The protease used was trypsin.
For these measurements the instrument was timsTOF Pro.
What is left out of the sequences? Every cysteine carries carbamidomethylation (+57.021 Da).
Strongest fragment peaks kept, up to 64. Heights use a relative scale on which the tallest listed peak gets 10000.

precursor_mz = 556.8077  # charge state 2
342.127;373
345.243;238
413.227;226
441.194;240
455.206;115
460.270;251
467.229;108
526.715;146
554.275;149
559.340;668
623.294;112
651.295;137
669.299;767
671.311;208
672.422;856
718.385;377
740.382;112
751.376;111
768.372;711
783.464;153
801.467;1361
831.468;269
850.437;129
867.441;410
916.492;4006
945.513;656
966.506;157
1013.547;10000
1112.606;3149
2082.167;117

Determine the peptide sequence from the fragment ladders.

The precursor at m/z 556.8077 with charge 2+ has a neutral mass of 1111.601 Da.

y ladder, starting at 19.018 for water plus a proton, read from the C-terminus:
y? 345.243: +326.225 = a stretch of undetermined residues
y? 460.270: +115.027 = D
y? 559.340: +99.070 = V
y? 672.422: +113.082 = L/I
y? 801.467: +129.045 = E
y? 916.492: +115.025 = D
y? 1013.547: +97.055 = P
Remaining mass between the last y ion and MH+: 99.06 = V

b-ion series, N-terminus onward, starting at 1.007 (a proton):
b? 441.194: +440.187 = a stretch of undetermined residues
b? 554.275: +113.081 = L/I
b? 768.372: +214.097 = a mass that would fit D + V
b? 867.441: +99.069 = V
b? 966.506: +99.065 = V
Interval from the last b ion to the full peptide (MH+ less H2O): 128.09 = K

The peptide in the match is VPDEIVDVVK, at 1111.612 Da by calculation. The steps do not tell L from I, so the letters chosen there are not shown by the ladders.

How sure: 99%
Marked peaks:
342.127,internal-PDE
345.243,y3+
441.194,b4+
455.206,internal-PDEI
460.270,y4+
554.275,b5+
559.340,y5+
669.299,internal-PDEIVD
672.422,y6+
768.372,b7+
783.464,y7-H2O+
801.467,y7+
867.441,b8+
916.492,y8+
966.506,b9+
1013.547,y9+
1112.606,prec+